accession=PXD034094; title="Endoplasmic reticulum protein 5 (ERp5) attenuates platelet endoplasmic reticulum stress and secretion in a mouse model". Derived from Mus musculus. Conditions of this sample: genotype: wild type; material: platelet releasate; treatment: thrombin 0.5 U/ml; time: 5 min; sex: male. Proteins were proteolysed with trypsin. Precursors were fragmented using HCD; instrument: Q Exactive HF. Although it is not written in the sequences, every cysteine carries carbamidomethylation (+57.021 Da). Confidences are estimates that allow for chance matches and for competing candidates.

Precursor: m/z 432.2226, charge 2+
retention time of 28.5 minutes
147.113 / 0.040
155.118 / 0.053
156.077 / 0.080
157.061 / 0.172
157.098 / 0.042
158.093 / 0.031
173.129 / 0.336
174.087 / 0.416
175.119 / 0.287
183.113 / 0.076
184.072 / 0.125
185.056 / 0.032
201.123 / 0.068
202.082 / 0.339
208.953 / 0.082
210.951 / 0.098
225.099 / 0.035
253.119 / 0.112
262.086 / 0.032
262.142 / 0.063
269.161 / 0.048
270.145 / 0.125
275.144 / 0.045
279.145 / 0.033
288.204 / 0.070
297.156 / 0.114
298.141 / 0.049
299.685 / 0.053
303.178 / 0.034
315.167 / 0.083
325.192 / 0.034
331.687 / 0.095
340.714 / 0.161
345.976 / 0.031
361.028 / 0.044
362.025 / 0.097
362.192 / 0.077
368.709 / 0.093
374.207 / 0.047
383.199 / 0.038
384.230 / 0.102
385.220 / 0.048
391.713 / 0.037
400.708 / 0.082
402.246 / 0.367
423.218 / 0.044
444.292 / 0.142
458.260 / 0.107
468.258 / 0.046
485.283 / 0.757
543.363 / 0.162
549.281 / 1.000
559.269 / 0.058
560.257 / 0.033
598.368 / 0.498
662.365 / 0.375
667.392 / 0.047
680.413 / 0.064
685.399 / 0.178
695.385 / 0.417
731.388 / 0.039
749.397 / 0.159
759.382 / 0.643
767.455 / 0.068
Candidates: {"NSIM[Oxidation]NIR": 0.99}
Chemical formula: C34H62N12O12S; Calculated mass: 862.4331 Da; Protein: Multimerin-1 (Mmrn1, B2RPV6); Protein's organism: Mus musculus
Explained peaks:
y1-NH3: 158.093
a2: 174.087
y1: 175.119
b2-H2O: 184.072
b2-NH3: 185.056
b2: 202.082
y4²⁺: 275.144
y2: 288.204
b3-H2O: 297.156
b3-NH3: 298.141
y5-CH4SO²⁺: 299.685
b3: 315.167
y5²⁺: 331.687
y3-NH3: 385.220
y3: 402.246
precursor-H2O²⁺: 423.218
y4-CH4SO: 485.283
y4: 549.281
y5-CH4SO: 598.368
y5: 662.365
y6-CH4SO: 685.399
y6-H2O: 731.388
y6: 749.397